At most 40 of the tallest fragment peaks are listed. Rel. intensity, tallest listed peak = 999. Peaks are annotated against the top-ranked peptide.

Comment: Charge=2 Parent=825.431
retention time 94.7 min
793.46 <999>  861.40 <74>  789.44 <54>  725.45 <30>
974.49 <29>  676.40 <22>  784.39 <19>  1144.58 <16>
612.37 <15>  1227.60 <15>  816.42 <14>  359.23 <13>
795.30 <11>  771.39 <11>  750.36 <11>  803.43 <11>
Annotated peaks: y8 = 861.40; b5 = 789.44; y9 = 974.49; b4 = 676.40; b5-H2O = 771.39
Sequence: [TMT6plex]-EM[Oxidation]GIIPSWGGTTR (high, 90%)
Chemical formula: C69[13C]4H117N18[15N]O22S
Calculated monoisotopic mass: 1648.8446 Da
Matched intensity: 14%
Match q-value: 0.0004
Protein: Ethylmalonyl-CoA decarboxylase (ECHDC1, Q9NTX5)
Species: Homo sapiens
Order not fixed by the main ion series: E1-I4, P6-R13

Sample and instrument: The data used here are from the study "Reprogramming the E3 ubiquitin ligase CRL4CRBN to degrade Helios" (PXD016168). The sample is from Homo sapiens. Experimental condition: run type: fraction series; strain: Jurkat; material: cells; health: T-cell acute lymphoblastic leukemia cell line; time: 4 hours; tmt channels: vehicle (DMSO) x3, ALV1 1 µM, ALV2 1 µM; fraction: 2. The peptides result from digestion with trypsin. The measurements used Orbitrap Fusion Lumos as the mass spectrometer and CID for fragmentation. Fragment m/z values are accurate only to about 0.5.